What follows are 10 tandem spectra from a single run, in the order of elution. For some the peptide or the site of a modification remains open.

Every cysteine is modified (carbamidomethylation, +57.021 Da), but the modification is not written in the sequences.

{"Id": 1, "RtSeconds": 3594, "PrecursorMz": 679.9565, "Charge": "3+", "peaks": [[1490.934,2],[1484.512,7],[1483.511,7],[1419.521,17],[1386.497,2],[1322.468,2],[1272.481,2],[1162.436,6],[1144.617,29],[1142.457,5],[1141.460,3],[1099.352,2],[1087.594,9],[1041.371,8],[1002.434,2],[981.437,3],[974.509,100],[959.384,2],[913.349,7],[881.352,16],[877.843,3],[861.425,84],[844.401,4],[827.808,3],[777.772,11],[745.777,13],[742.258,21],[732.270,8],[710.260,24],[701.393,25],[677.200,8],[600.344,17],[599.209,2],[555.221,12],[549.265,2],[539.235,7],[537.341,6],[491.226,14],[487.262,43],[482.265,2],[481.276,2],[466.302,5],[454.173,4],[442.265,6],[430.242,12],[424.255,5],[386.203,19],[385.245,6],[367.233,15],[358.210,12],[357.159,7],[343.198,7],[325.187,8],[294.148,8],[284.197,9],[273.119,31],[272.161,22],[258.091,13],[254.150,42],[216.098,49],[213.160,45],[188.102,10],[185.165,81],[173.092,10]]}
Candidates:
1. IVATVAPCCSGDMVTCM(ox)K plus a sodium ion in place of a proton (+21.982 Da), site not determined, 40%
Fragment matches:
  185.165 a2
  213.160 b2
  254.150 int(VAT-H2O)
  272.161 int(VAT)
  284.197 b3
  294.148 y2
  343.198 int(ATVA)
  367.233 b4-H2O
  385.245 b4
  454.173 y3
  466.302 b5-H2O
  491.226 y4-CH4SO
  537.341 b6-H2O
  555.221 y4
  710.260 y12-CH4SO++
  742.258 y12++
  745.777 y13-CH4SO++
  777.772 y13++
  877.843 y15++
  881.352 y16-CH4SO++
  913.349 y16++
  1162.436 y10-CH4SO
  1322.468 y11-CH4SO
  1419.521 y12-CH4SO
  1483.511 y12
  1484.512 y12 isotope

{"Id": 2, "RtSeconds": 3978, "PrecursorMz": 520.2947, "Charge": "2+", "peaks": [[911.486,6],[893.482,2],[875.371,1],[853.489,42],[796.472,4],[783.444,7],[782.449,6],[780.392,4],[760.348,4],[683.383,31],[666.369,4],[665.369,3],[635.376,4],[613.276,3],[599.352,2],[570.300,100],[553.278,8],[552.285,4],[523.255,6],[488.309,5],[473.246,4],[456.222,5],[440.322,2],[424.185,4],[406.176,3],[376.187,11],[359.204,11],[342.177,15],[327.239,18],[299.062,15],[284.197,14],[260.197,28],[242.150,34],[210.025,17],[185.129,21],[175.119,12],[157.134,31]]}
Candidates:
1. KEFFIDLK, 90%
PTMs: none
Precursor mass error: -0.1 ppm
Fragment matches:
  260.197 y2
  488.309 y4
  552.285 b4
  635.376 y5
  665.369 b5
  780.392 b6
  782.449 y6
  893.482 b7
  911.486 y7

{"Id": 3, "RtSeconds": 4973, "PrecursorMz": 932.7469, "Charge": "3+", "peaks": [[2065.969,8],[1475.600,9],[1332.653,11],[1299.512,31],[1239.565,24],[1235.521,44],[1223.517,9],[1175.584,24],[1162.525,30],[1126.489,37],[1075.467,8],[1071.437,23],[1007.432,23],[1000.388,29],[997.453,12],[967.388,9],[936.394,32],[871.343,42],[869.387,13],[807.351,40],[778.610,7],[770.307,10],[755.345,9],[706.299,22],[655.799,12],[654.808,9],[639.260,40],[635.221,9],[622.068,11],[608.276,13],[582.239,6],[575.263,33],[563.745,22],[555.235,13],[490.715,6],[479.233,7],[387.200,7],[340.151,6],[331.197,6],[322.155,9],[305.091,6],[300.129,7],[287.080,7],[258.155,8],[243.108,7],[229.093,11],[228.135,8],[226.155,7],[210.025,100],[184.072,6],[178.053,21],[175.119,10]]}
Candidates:
1. LNNHEFNQELSAVNNAETMGMEM(ox)R picked at isotope +1, 95%
2. LNNHEFNQELSAVNNAETMGM(ox)EMR picked at isotope +1, 5%
The fragments leave the site open.
PTMs: oxidation on M23
Organism: Salmo salar
Fragment matches, assuming the first:
  175.119 y1
  228.135 b2
  229.093 int(NN)
  243.108 int(NQ)
  258.155 y2-CH4SO
  300.129 int(NNA)
  322.155 y2
  387.200 y3-CH4SO
  479.233 b4
  490.715 b8-NH3++
  555.235 b9-NH3++
  563.745 b9++
  575.263 y5-CH4SO
  582.239 y4
  608.276 b5
  639.260 y5
  654.808 b11-H2O++
  706.299 y6-CH4SO
  755.345 b6
  770.307 y6
  807.351 y7-CH4SO
  869.387 b7
  871.343 y7
  936.394 y8-CH4SO
  997.453 b8
  1000.388 y8
  1007.432 y9-CH4SO
  1071.437 y9
  1126.489 b9
  1235.521 y11-CH4SO
  1239.565 b10
  1299.512 y11

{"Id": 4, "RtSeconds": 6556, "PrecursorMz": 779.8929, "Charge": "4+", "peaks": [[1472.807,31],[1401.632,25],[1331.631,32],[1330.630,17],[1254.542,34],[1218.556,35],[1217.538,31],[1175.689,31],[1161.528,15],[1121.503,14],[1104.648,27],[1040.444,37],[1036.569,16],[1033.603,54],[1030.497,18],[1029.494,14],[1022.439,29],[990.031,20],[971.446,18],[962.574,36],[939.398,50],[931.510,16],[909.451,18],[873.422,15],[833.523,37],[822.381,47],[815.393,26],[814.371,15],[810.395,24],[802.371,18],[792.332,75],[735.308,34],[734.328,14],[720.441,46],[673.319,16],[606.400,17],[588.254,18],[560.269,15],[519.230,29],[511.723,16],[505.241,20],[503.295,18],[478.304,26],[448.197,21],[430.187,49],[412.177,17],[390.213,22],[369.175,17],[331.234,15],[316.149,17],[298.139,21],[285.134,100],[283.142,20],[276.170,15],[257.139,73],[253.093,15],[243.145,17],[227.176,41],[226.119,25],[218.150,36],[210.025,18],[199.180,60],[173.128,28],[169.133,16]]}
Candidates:
1. HFYASEGFTVDFKNPAEAAAEINKFIAK picked at isotope +1, 98%
PTMs: none
Organism: Salmo salar
Fragment matches:
  218.150 y2
  243.145 int(KN)
  257.139 a2
  276.170 int(FK)
  283.142 int(NPA)
  285.134 b2
  298.139 int(PAE)
  316.149 int(TVD)
  331.234 y3
  369.175 int(PAEA)
  390.213 int(FKN)
  430.187 b3-H2O
  448.197 b3
  478.304 y4
  503.295 int(INKF)
  505.241 int(DFKN)
  511.723 b9-H2O++
  519.230 b4
  588.254 b5-H2O
  606.400 y5
  720.441 y6
  735.308 b6
  792.332 b7
  822.381 b14++
  833.523 y7
  931.510 y17++
  939.398 b8
  962.574 y8
  1022.439 b9-H2O
  1033.603 y9
  1040.444 b9
  1104.648 y10
  1121.503 b10-H2O
  1175.689 y11
  1254.542 b11
  1472.807 y14

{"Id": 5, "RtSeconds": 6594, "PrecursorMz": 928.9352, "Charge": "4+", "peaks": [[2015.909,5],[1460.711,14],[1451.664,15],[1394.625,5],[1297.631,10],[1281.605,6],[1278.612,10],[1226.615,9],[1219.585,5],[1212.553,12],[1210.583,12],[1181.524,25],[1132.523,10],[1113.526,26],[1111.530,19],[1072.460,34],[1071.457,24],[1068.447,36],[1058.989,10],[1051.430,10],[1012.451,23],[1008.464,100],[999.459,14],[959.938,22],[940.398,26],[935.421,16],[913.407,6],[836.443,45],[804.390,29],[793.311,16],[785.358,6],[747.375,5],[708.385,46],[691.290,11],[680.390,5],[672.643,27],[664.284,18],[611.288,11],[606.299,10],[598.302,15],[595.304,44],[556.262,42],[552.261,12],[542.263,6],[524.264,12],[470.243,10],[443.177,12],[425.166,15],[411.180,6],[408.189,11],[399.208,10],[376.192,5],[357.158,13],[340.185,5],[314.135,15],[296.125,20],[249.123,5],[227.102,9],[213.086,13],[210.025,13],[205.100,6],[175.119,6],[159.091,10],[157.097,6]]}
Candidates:
1. CPVIQANDNVVVIGNSEDATYGNVIQFECQSNR picked at isotope +2, 80%
2. CPVIQANDNVVVIGN(deam)SEDATYGNVIQFECQSNR picked at isotope +1, 10%
Deamidation and a 13C precursor both add about 1 Da.
Organism: Salmo salar
Fragment matches, assuming the first:
  175.119 y1
  357.158 b3
  376.192 y3
  470.243 b4
  598.302 b5
  664.284 y5
  793.311 y6
  940.398 y7
  1012.451 b9
  1051.430 y8-NH3
  1068.447 y8
  1111.530 b10
  1181.524 y9
  1210.583 b11
  1394.625 y11
  1451.664 y12

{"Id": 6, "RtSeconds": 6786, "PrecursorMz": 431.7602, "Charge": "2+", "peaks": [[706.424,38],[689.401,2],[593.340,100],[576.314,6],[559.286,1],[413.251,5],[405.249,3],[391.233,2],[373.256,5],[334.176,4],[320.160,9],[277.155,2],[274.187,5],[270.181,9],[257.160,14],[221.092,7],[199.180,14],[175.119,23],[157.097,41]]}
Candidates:
1. (carb)-LLYGVVR, 90%
PTMs: carbamylation on the N-terminus
Precursor mass error: -1.6 ppm
Fragment matches:
  157.097 b1
  175.119 y1
  221.092 int(YG)
  257.160 y2-NH3
  270.181 b2
  274.187 y2
  277.155 int(LY)
  320.160 int(YGV)
  334.176 int(LYG)
  373.256 y3
  405.249 a3
  413.251 y4-NH3
  576.314 y5-NH3
  593.340 y5
  689.401 y6-NH3
  706.424 y6

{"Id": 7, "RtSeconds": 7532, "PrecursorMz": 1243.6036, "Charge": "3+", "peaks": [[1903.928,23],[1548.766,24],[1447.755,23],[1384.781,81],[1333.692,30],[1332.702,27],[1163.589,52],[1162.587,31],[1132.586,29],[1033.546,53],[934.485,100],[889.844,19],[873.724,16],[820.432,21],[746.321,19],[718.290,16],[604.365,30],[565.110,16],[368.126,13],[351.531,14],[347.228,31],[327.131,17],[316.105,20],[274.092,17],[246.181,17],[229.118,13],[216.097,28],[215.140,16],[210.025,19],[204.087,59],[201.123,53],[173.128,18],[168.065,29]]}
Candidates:
1. VESQADDATNQAYSLLTGSLNTDGLEVNSEGSLTVK picked at isotope +2, 80%
Fragment matches:
  201.123 a2
  215.140 int(LT)
  216.097 int(SQ)
  229.118 b2
  246.181 y2
  347.228 y3
  604.365 y6
  820.432 y8
  934.485 y9
  1033.546 y10
  1162.587 y11
  1163.589 y11 isotope
  1332.702 y13
  1447.755 y14
  1548.766 y15

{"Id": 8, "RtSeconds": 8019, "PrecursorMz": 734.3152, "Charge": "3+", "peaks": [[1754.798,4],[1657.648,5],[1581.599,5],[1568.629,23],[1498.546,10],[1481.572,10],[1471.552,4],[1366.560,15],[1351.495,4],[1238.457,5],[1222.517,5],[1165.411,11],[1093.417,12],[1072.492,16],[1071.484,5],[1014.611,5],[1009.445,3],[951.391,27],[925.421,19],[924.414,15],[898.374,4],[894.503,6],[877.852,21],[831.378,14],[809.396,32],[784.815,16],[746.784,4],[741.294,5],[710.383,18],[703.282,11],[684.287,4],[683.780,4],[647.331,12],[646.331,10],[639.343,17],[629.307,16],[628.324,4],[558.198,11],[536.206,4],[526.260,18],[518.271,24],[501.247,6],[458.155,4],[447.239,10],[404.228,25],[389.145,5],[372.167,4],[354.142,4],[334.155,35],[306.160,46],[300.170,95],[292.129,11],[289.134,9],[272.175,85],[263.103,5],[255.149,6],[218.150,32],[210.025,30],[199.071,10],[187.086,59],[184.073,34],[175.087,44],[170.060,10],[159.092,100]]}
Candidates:
1. LWFWSDGSEFDYQNWAK with a sodium ion in place of a proton (+21.982 Da) (unlocalised), 90%
Fragment matches:
  159.092 immonium W
  218.150 y2
  263.103 int(FD)
  272.175 a2
  292.129 int(YQ)
  300.170 b2
  306.160 int(WF-CO)
  334.155 int(WF)
  372.167 int(NWA)
  389.145 int(WSD)
  404.228 y3
  447.239 b3
  501.247 y4-NH3
  518.271 y4
  629.307 y5-NH3
  646.331 y5
  683.780 y11++
  684.287 y11++ isotope
  741.294 y12++
  784.815 y13++
  809.396 y6
  877.852 y14++
  924.414 y7
  951.391 y15++
  1071.484 y8
  1222.517 y9
  1366.560 y11
  1481.572 y12
  1568.629 y13

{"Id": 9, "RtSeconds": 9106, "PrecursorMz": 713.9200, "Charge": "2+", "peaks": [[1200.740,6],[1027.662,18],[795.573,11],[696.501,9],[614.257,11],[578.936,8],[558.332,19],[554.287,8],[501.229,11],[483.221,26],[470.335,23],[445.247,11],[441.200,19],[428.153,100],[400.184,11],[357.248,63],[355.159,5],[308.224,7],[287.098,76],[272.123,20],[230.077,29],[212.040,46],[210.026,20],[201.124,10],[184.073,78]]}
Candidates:
1. (carb)-GEGITMVLILPLK, 90%
PTMs: carbamylation on the N-terminus
Precursor mass error: -0.8 ppm
Organism: Salmo salar
Fragment matches:
  230.077 b2
  287.098 b3
  357.248 y3
  400.184 b4
  445.247 int(ITMV)
  470.335 y4
  483.221 b5-H2O
  501.229 b5
  614.257 b6-H2O
  696.501 y6
  795.573 y7
  1027.662 y9

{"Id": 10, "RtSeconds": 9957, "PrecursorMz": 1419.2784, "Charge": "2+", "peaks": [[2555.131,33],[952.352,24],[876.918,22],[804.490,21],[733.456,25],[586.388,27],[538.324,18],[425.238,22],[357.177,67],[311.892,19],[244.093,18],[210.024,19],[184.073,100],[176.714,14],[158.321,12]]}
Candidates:
1. QDLITLTQVYAVSLEDLEAFLVNLK picked at isotope +2, 60%
Fragment matches:
  244.093 b2
  357.177 b3
  586.388 y5
  733.456 y6
  804.490 y7

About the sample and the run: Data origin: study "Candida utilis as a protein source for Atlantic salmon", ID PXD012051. The sample was prepared from Salmo salar. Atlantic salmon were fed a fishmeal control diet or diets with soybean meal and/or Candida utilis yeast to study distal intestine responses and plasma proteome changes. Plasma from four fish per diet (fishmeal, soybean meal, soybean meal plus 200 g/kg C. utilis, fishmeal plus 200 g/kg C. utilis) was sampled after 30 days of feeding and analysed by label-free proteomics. Sample conditions: material: blood plasma. Protease for the digest: trypsin. Mass spectrometer: Q Exactive.